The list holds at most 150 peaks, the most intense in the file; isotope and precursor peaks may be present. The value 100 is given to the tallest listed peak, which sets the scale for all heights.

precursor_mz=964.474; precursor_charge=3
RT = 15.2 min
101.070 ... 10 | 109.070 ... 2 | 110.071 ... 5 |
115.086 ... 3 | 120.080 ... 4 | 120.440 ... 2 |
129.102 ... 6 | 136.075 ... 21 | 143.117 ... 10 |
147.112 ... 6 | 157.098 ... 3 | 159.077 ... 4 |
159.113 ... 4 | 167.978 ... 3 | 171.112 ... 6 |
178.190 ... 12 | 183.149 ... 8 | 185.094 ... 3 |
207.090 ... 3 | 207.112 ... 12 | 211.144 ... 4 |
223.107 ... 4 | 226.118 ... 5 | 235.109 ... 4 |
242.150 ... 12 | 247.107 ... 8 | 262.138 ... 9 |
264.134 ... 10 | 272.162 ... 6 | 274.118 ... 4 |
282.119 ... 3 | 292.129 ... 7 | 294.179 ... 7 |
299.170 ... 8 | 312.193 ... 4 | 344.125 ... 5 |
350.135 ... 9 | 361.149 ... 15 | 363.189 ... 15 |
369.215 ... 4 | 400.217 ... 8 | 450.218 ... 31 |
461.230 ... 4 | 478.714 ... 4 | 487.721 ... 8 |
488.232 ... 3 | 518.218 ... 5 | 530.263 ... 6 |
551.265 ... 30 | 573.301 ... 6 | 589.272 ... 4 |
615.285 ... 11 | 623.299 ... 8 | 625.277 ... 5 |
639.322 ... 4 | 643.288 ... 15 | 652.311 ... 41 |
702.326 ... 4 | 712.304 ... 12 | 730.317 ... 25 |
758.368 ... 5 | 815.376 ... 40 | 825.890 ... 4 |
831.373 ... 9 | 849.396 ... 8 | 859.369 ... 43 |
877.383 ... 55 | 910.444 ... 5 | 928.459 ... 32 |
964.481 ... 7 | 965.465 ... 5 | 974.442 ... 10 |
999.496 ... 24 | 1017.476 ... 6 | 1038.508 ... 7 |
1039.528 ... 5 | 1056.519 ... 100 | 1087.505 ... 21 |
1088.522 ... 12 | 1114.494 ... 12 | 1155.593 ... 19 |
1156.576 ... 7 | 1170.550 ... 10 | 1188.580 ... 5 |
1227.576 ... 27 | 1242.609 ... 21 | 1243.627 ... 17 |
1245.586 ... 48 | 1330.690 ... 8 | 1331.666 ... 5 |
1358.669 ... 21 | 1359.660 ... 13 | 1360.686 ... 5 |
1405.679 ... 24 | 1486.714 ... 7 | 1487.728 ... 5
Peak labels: immonium Q = 101.070 | immonium H = 110.071 | immonium F = 120.080 | y1-H2O = 129.102 | immonium Y = 136.075 | internal GI-CO = 143.117 | y1 = 147.112 | internal VG = 157.098 | internal TG = 159.077 | internal GI = 171.112 | internal PI-CO = 183.149 | a2 = 207.112 | internal PI = 211.144 | b2 = 235.109 | internal IQ = 242.150 | y2 = 262.138 | internal QY-CO = 264.134 | internal ITG = 272.162 | internal GHS = 282.119 | internal QY = 292.129 | internal PIT-H2O = 294.179 | internal GIQ = 299.170 | internal PIT = 312.193 | b3 = 350.135 | y3 = 363.189 | internal PITG = 369.215 | internal TGIQ = 400.217 | y4 = 450.218 | b9-H2O^2 = 478.714 | b9^2 = 487.721 | y5 = 551.265 | a6 = 615.285 | b12^2 = 623.299 | b6-H2O = 625.277 | b6 = 643.288 | y6 = 652.311 | b7-H2O = 712.304 | b7 = 730.317 | y14-H2O^2 = 758.368 | y7 = 815.376 | b8-H2O = 859.369 | b8 = 877.383 | y8-H2O = 910.444 | y8 = 928.459 | b9 = 974.442 | y9 = 999.496 | y10-H2O = 1038.508 | y10 = 1056.519 | b10 = 1087.505 | y11 = 1155.593 | b11-H2O = 1170.550 | b11 = 1188.580 | b12-H2O = 1227.576 | y12 = 1242.609 | b12 = 1245.586 | b13 = 1358.669 | y13 = 1405.679 | b14 = 1486.714 | b14+i = 1487.728
Assignment: SFDVGHSFPITGIQYSVGALYTTSTDK
ID confidence: secure, 99%
Calculated monoisotopic mass: 2890.4025 Da
Bond coverage: 23 of 26
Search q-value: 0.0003
Measured neutral mass: 2890.400 Da
Residues whose order the peaks leave open: S1-F2, V4-H6

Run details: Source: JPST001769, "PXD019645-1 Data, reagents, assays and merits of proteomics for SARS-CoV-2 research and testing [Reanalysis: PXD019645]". The digest was prepared with trypsin. The data come from Orbitrap Fusion Lumos.